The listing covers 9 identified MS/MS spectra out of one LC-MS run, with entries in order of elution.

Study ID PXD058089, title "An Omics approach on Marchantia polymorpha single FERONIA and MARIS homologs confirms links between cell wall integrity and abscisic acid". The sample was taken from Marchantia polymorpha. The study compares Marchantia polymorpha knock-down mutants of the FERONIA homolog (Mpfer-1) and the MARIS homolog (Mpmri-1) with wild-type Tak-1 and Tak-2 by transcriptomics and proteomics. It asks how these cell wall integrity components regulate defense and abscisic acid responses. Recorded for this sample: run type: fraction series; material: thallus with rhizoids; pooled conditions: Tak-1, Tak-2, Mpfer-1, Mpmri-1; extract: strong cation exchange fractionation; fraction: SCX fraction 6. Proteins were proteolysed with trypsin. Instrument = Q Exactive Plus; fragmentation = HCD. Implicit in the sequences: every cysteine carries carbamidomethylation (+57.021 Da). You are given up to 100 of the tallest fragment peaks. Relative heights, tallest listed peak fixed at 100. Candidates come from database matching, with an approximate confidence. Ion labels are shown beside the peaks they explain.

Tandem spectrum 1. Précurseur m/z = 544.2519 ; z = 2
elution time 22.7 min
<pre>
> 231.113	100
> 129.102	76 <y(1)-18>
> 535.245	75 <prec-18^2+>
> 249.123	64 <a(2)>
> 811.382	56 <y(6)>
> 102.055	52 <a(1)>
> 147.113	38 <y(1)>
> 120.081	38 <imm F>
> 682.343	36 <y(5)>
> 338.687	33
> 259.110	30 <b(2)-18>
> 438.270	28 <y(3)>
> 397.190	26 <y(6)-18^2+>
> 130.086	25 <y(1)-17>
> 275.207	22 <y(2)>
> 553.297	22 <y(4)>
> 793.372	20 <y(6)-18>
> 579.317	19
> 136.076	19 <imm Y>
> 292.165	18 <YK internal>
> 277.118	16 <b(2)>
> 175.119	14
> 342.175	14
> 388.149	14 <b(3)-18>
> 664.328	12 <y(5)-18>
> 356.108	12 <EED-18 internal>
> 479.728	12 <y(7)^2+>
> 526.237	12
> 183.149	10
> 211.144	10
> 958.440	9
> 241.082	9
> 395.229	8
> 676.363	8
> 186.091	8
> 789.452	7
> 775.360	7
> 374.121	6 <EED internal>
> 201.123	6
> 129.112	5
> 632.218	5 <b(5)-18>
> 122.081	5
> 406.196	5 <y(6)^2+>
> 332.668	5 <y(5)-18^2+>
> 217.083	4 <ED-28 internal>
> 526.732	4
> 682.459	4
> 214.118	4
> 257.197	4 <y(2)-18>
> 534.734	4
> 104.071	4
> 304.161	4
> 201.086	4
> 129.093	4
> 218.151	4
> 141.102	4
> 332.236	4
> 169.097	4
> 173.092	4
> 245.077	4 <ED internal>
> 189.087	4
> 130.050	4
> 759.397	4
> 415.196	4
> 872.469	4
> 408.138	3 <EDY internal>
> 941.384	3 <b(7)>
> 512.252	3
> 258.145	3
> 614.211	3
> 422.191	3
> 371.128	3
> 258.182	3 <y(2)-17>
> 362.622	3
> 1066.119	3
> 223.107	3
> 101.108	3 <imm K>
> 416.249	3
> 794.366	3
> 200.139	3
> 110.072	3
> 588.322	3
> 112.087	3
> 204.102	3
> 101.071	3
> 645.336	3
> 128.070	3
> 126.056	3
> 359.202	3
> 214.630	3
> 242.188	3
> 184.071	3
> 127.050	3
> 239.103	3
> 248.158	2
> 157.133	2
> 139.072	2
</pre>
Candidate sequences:
1. EFEEDYKK: confident, 99%
Precursor mass error: +2.1 ppm; Specificity: one end was not made by the enzyme; Order not fixed by the main ion series: none

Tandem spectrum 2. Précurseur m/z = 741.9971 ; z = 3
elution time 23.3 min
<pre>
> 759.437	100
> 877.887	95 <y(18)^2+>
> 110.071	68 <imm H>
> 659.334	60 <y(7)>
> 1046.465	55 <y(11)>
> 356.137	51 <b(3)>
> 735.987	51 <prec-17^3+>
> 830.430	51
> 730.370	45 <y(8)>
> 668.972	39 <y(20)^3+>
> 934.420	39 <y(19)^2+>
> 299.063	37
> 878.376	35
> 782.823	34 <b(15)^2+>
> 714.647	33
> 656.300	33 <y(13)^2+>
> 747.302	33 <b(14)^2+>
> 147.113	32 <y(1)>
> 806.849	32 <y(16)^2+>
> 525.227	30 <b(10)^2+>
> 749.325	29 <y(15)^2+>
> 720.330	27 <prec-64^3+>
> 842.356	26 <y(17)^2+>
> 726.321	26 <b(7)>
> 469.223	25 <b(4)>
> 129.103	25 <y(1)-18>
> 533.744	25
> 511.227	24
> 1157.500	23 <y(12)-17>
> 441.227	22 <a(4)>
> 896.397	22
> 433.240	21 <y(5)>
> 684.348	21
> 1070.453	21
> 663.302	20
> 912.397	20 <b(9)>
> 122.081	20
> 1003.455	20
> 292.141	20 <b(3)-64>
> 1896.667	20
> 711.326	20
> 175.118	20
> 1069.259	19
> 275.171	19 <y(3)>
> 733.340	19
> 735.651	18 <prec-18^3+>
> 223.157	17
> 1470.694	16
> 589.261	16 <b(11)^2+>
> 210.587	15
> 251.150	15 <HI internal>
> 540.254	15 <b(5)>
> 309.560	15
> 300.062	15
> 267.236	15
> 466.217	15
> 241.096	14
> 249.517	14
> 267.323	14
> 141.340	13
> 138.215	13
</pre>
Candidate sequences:
1. M[Oxidation]AHIAAN[Deamidated]GEHQSNDAPESAGAK via the M+1 peak: probable, 90%
Order not fixed by the main ion series: M1-A2, G8-E9, S12-D14, P16-E17, S18-A19, G20-A21

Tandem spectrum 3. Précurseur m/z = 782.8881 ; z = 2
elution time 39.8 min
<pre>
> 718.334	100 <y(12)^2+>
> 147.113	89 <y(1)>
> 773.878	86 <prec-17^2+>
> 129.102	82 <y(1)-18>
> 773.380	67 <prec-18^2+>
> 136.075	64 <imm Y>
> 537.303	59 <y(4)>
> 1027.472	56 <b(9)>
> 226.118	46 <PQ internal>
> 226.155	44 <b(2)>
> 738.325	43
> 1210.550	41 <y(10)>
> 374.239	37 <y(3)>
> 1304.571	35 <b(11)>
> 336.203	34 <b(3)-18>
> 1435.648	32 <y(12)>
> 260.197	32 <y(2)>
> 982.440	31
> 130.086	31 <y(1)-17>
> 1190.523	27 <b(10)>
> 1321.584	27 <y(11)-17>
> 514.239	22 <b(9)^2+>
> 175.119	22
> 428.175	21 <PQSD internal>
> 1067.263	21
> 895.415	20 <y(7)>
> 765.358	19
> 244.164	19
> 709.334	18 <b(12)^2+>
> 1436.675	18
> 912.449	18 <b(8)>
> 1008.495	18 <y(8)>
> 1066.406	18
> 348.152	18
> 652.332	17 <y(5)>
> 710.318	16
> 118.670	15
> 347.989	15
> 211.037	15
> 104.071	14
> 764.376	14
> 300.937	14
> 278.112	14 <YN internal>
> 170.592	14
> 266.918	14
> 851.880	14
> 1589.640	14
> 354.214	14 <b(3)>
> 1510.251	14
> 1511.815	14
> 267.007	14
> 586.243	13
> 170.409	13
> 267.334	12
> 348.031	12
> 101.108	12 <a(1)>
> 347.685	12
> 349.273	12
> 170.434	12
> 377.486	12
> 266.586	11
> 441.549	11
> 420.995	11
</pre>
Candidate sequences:
1. KPQSDIENDYNIK via the M+1 peak: confident, 99%
Order not fixed by the main ion series: S4-D5, E7-N8

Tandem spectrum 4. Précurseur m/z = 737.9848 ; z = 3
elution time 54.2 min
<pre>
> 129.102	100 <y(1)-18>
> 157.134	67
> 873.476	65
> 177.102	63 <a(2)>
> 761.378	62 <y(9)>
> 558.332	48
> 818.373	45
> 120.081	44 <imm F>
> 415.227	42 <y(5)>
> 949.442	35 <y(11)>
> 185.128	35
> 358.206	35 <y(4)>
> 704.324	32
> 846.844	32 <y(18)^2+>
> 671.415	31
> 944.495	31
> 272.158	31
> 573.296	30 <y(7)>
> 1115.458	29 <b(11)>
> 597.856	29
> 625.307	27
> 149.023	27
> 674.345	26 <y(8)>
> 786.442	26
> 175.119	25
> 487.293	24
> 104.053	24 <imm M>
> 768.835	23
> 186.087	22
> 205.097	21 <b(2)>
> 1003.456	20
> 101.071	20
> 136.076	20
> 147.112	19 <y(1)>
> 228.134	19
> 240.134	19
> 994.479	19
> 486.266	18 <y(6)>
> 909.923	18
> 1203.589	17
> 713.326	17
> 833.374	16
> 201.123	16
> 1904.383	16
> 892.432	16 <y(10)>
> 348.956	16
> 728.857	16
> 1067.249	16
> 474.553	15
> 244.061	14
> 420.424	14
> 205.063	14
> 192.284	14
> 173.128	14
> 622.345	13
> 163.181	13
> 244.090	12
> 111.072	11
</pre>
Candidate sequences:
1. GFGEKPPGDDDM[Oxidation]GMSTSAGPGGK via the M+1 peak: probable, 95%
Order not fixed by the main ion series: G1-F2, G3-K5, P6-D11, P20-G22

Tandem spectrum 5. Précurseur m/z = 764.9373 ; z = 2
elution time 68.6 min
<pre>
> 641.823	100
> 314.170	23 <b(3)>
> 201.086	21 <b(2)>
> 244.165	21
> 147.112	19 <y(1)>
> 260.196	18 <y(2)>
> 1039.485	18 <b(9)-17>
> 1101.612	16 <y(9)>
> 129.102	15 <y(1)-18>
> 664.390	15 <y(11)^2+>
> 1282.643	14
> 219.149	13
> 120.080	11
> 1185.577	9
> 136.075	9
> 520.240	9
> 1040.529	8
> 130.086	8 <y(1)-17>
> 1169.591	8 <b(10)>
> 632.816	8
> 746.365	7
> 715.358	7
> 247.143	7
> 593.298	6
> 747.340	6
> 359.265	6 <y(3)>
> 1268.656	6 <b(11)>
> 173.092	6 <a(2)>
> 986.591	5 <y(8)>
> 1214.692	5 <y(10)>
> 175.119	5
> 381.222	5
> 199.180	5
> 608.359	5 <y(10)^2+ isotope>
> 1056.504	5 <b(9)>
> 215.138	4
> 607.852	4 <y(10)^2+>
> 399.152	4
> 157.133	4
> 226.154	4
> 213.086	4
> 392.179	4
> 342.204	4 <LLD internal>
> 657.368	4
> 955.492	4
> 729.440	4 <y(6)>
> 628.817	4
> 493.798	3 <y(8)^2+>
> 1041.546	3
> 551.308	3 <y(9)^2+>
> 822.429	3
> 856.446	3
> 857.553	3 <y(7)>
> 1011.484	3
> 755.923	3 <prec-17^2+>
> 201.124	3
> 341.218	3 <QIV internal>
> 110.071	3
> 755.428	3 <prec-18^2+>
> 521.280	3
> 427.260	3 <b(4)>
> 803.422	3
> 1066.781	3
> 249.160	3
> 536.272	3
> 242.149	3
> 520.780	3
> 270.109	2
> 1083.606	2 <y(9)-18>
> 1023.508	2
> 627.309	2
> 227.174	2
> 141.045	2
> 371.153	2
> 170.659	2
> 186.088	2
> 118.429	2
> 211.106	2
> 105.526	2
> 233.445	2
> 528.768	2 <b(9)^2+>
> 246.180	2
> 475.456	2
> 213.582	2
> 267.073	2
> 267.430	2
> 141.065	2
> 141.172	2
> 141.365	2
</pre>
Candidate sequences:
1. AELLDEKEQIVLK via the M+1 peak: confident, 99%
Order not fixed by the main ion series: A1-E2, E8-Q9

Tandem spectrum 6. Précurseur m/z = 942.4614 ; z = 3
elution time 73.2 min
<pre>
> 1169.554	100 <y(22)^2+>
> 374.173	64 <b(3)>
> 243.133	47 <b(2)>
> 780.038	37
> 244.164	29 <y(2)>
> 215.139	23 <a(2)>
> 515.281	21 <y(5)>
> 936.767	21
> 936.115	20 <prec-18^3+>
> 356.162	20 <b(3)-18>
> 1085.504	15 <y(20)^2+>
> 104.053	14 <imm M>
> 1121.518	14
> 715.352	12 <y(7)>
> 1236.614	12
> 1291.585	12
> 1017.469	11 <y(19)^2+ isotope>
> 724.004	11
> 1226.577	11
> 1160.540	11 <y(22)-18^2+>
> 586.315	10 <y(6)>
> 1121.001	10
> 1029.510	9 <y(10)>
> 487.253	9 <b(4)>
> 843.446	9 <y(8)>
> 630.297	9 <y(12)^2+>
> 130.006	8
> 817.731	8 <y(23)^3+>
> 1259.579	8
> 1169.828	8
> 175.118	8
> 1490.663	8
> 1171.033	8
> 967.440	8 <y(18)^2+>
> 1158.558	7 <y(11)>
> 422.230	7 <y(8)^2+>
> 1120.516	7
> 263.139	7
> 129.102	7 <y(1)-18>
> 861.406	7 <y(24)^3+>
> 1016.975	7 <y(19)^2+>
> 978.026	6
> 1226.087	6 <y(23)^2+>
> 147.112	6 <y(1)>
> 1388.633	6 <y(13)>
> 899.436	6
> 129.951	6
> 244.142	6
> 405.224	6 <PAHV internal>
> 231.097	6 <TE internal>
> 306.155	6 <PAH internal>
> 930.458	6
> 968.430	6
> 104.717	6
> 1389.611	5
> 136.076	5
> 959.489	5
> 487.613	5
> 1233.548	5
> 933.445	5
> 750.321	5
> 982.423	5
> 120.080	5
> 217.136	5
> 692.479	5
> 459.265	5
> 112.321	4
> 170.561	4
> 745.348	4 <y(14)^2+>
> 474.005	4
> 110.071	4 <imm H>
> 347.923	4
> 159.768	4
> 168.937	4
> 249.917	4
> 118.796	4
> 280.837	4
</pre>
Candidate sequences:
1. EIMLPAHVEESVTETEADKEAPSSPK via the M+1 peak: confident, 99%
Order not fixed by the main ion series: E1-I2, P5-A6, E9-V12, A17-D18, P22-S24

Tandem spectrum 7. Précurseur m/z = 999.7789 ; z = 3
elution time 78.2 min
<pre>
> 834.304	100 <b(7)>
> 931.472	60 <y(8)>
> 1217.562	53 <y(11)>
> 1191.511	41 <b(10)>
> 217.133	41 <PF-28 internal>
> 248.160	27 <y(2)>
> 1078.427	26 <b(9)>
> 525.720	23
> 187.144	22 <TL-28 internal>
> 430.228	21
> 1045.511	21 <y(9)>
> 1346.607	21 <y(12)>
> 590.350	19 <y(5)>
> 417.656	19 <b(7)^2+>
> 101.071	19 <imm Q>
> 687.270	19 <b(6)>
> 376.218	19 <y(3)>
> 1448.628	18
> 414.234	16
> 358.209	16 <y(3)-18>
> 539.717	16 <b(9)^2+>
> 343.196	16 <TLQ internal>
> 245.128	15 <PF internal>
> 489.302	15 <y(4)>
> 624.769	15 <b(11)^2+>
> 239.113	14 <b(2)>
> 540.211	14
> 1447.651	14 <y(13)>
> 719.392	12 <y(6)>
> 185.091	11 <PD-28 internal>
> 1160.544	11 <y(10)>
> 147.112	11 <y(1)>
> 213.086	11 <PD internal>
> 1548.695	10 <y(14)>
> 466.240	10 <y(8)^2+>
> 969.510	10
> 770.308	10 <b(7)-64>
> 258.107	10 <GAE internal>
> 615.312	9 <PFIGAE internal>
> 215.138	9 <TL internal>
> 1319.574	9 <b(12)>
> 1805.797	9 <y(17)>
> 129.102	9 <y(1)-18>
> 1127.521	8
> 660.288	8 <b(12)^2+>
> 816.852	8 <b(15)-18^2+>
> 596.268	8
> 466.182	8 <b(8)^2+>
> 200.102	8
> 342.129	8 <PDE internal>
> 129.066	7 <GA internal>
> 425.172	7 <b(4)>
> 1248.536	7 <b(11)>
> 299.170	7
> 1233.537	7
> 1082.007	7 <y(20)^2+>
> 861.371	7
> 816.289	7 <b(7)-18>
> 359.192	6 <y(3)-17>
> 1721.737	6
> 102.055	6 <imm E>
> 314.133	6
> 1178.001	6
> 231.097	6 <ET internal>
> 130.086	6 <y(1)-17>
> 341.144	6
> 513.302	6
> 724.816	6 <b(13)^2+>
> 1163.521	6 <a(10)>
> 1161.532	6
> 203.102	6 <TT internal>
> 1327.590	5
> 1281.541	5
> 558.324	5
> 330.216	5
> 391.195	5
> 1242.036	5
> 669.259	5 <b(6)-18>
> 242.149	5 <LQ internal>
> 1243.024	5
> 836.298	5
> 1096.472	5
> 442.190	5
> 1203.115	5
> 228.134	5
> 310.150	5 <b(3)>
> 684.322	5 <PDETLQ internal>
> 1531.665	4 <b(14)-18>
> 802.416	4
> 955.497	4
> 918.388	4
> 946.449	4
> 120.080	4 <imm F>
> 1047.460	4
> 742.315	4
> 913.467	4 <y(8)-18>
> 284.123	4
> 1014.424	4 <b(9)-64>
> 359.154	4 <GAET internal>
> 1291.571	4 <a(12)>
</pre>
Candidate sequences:
1. THADDFM[Oxidation]PFIGAETTEGDNPDETLQTK via the M+1 peak: confident, 99%
Order not fixed by the main ion series: T1-H2, D5-F6, P20-D21

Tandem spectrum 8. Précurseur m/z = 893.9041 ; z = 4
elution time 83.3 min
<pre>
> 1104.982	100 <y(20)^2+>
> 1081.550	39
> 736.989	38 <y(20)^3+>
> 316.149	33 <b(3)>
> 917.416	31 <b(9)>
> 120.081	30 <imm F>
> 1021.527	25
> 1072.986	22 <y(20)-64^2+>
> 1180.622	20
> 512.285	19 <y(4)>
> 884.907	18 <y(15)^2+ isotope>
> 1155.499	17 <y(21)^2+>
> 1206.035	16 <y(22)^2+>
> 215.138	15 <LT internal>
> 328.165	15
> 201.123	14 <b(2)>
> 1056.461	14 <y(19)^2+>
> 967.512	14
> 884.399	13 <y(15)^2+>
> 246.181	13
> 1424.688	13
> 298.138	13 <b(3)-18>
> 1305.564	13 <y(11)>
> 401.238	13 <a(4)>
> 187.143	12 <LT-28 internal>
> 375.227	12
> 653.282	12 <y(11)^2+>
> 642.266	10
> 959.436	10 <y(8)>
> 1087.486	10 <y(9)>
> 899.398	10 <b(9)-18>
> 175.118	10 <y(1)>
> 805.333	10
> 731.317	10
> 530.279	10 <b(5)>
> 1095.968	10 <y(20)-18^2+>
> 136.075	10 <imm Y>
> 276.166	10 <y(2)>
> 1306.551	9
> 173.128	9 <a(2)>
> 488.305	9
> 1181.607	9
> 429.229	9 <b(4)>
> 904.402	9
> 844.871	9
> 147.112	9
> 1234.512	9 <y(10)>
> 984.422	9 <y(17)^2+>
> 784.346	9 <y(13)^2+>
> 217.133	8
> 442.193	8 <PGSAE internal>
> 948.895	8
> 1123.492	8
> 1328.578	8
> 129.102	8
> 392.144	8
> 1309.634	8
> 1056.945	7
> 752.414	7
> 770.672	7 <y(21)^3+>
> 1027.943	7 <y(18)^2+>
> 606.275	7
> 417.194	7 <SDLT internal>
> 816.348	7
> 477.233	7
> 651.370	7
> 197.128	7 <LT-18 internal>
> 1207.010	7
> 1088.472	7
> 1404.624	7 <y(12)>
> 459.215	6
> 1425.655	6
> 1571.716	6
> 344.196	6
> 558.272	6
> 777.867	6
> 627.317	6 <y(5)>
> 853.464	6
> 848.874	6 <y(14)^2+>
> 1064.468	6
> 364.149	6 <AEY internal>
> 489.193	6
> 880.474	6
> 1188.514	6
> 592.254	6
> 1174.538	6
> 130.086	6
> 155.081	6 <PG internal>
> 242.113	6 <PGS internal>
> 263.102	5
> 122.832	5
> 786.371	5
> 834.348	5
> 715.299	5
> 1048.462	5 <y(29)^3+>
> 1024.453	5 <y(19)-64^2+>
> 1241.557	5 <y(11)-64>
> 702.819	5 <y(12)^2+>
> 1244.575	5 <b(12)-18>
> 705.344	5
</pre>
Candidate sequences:
1. LSDLTGTDNPFTTPGSAEAEYVAM[Oxidation]QNSMDHVTR via the M+1 peak: confident, 98%
Order not fixed by the main ion series: L1-S2, G6-N9, P10-F11, A17-E18, N26-M28, H30-V31

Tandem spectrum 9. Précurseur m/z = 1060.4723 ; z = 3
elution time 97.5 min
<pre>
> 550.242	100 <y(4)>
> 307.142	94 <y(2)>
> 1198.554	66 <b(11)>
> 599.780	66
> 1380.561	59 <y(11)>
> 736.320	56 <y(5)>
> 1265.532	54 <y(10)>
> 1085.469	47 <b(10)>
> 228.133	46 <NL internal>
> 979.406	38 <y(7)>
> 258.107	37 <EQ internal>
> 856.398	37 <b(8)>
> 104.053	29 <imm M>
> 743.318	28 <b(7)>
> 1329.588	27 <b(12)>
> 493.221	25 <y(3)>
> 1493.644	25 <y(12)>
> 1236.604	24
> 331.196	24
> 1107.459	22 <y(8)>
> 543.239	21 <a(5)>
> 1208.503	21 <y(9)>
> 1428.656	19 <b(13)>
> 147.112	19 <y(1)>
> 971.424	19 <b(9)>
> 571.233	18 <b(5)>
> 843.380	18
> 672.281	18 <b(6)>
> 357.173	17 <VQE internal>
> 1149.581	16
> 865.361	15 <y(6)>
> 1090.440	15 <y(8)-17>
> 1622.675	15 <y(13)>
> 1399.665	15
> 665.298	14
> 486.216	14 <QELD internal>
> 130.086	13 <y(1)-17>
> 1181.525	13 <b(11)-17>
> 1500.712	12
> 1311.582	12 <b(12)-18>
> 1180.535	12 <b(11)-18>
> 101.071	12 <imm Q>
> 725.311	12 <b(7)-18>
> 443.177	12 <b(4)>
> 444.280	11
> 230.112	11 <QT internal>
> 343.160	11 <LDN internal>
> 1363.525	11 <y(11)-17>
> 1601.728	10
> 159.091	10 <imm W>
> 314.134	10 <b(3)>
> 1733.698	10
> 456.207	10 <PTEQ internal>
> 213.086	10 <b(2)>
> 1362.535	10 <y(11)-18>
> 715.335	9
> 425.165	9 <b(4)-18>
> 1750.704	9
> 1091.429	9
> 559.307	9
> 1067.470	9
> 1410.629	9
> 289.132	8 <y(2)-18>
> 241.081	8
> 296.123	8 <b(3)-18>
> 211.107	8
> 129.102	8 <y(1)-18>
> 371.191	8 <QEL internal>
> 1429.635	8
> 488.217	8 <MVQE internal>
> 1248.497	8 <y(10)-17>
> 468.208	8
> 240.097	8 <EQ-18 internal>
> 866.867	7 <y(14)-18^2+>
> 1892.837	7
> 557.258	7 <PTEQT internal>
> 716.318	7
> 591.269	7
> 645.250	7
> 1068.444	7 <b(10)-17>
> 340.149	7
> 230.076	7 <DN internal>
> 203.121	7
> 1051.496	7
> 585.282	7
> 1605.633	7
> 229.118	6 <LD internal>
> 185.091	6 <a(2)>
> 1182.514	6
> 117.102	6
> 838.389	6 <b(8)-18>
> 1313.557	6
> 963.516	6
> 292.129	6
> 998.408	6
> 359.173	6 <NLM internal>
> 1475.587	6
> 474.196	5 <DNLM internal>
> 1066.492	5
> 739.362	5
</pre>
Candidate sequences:
1. DPTEQTALDNLMVQELDGTQNEWGWCK via the M+1 peak: probable, 90%
2. PDTEQTALDNLMVQELDGTQNEWGWCK via the M+1 peak: unlikely, 5%
The order of two neighbouring residues is in doubt.
Order not fixed by the main ion series: D1-P2